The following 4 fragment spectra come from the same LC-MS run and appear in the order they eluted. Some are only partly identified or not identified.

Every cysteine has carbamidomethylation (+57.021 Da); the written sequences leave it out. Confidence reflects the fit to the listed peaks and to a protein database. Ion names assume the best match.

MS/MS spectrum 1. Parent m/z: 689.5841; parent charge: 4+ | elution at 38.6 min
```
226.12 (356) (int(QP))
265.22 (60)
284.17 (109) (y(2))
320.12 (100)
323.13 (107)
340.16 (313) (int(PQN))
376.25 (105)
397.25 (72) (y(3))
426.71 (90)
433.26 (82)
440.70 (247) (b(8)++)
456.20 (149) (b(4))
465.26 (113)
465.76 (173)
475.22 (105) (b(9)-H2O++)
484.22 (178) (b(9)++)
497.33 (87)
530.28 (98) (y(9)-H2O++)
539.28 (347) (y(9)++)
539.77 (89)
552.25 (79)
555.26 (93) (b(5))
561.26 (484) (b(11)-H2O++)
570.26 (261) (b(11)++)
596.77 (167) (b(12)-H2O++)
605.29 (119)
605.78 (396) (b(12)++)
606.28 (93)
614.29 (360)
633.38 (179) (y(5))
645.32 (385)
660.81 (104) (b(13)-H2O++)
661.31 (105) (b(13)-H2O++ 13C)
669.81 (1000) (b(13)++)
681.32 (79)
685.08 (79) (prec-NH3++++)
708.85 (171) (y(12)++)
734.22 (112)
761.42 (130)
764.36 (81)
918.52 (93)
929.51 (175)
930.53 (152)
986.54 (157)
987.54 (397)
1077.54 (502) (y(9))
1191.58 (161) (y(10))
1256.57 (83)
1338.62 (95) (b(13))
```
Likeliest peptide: GNFHVSTHSATAQPQNPDMTHVIHK via the M+1 peak (fairly high, 90%)
Protein: Endoplasmic reticulum-Golgi intermediate compartment protein 1 (ERGIC1, Q969X5)
Protein's organism: Homo sapiens

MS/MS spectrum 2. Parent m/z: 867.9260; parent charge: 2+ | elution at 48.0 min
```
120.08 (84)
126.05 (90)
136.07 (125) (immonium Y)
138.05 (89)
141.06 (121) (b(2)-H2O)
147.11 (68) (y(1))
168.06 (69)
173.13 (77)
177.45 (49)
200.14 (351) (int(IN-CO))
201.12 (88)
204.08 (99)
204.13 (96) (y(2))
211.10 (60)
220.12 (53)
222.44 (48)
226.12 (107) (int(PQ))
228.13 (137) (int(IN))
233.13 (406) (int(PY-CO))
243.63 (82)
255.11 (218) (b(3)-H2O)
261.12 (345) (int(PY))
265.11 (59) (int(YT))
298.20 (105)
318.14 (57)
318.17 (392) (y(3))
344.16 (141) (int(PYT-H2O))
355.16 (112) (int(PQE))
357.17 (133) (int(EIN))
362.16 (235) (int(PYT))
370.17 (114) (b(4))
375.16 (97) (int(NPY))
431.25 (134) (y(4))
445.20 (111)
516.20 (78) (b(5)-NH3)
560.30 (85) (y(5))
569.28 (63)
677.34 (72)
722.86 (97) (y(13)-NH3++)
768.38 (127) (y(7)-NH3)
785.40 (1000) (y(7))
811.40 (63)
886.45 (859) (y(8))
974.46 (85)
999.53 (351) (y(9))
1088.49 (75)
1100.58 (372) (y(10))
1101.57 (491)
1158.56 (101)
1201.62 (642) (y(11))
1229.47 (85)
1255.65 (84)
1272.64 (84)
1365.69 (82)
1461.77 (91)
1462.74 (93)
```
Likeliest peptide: GTNPYTTITPQEINGK via the M+1 peak (medium, 80%) / GTN[+0.9840]PYTTITPQEINGK (very low, 10%)
A deamidated peptide is hard to tell from a heavier isotope of the unmodified one.
Protein: Alpha-actinin-1 (ACTN1, P12814)
Protein's organism: Homo sapiens

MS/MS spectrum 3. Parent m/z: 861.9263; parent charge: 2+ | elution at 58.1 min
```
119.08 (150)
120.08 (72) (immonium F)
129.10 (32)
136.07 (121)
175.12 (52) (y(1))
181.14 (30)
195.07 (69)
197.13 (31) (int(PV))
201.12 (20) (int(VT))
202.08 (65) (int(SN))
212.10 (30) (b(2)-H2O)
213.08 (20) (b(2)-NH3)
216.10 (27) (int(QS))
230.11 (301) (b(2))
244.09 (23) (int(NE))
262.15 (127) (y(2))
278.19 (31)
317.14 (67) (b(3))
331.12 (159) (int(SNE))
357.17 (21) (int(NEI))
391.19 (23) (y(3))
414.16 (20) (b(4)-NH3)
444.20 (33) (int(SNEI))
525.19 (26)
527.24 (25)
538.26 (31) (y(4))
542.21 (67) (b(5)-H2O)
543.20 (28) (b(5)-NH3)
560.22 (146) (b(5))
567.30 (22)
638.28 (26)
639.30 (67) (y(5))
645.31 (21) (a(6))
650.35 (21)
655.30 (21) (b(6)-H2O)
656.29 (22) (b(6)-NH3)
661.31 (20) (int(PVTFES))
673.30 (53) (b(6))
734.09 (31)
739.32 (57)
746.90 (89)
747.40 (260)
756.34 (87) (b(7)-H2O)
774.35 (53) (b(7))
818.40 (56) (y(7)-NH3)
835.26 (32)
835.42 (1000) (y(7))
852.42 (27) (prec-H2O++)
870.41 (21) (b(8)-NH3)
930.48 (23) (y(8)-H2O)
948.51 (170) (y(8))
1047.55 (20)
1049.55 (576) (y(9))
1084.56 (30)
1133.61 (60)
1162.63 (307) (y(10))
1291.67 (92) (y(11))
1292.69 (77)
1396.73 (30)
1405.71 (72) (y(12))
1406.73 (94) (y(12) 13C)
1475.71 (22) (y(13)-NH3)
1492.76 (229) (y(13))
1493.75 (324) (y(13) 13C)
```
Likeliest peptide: TQSNEITIPVTFESR via the M+1 peak (fairly high, 90%)
Protein: Heat shock protein beta-1 (HSPB1, P04792)
Protein's organism: Homo sapiens

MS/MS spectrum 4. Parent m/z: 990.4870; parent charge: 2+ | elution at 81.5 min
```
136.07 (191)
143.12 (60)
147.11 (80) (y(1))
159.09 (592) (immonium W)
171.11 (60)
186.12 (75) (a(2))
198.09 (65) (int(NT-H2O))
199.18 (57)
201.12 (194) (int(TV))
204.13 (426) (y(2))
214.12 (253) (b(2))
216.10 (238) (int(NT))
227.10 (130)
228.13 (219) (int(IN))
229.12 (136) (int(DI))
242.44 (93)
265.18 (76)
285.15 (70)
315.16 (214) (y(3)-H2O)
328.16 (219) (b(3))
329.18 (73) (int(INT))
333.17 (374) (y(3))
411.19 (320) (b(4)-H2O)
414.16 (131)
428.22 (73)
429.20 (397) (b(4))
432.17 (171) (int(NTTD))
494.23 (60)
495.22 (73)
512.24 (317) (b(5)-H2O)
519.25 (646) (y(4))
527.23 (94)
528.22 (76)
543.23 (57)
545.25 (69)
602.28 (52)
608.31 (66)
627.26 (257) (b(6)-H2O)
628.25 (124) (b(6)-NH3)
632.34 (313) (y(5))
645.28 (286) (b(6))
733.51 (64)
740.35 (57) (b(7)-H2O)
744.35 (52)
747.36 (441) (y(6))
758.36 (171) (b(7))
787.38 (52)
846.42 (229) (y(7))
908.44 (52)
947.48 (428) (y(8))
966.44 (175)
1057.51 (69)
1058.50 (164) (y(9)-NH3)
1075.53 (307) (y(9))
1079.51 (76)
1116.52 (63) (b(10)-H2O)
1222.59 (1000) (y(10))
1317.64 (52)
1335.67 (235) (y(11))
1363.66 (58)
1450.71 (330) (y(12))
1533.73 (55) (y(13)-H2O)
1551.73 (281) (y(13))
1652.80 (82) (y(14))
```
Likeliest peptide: [+43.0058]-GINTTDIFQTVDLWEGK (high, 99%)
Precursor mass error: -2.1 ppm
Protein: Transgelin-2 (TAGLN2, P37802)
Protein's organism: Homo sapiens

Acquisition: The sample originates from Homo sapiens. The sample: strain: HCA2-hTert; material: primary fibroblasts; genotype: wild type; treatment: heavy SILAC labeling (13C6 Arg, 13C6 Lys); time: 4 days of labeling; medium: SILAC MEM with 15% dialyzed FBS; setting: confluent quiescent culture; fraction: 5. Fragmentation method: HCD.